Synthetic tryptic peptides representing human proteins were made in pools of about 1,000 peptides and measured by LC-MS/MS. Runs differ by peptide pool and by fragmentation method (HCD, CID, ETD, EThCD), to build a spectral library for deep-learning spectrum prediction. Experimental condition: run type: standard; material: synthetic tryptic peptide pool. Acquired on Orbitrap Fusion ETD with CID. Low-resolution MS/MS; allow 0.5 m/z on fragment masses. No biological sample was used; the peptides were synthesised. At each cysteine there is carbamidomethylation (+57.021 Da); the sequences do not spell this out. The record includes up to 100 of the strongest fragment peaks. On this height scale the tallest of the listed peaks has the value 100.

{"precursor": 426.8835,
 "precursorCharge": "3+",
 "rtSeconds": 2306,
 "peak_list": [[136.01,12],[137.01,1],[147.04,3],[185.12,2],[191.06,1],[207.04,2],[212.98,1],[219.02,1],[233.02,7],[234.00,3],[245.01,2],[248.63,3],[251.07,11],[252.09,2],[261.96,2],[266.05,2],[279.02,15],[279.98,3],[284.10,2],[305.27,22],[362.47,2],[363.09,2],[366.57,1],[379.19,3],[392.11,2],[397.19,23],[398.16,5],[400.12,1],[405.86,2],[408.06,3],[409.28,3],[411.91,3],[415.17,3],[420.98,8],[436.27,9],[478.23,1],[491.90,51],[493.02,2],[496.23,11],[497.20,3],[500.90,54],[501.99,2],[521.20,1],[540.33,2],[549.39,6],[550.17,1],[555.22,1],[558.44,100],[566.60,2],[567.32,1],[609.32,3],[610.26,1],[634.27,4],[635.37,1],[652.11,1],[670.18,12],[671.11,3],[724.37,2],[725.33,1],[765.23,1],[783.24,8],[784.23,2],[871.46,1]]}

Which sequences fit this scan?
YDEFDLVLHK (0.99)

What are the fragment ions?
558.44  y(9) 2+
500.90  y(8) 2+
491.90  y(8)-H2O 2+
397.19  y(3)
305.27  y(5) 2+
279.02  b(2)
136.01  Y immonium
670.18  b(5)
496.23  y(4)
251.07  a(2)
436.27  y(7) 2+
420.98  precursor-H2O 3+
783.24  b(6)
549.39  y(9)-H2O 2+
398.16  y(3) isotope
248.63  y(4) 2+
408.06  b(3)
671.11  b(5) isotope
379.19  y(3)-H2O
609.32  y(5)
147.04  y(1)
497.20  y(4) isotope
784.23  b(6) isotope
610.26  y(5) isotope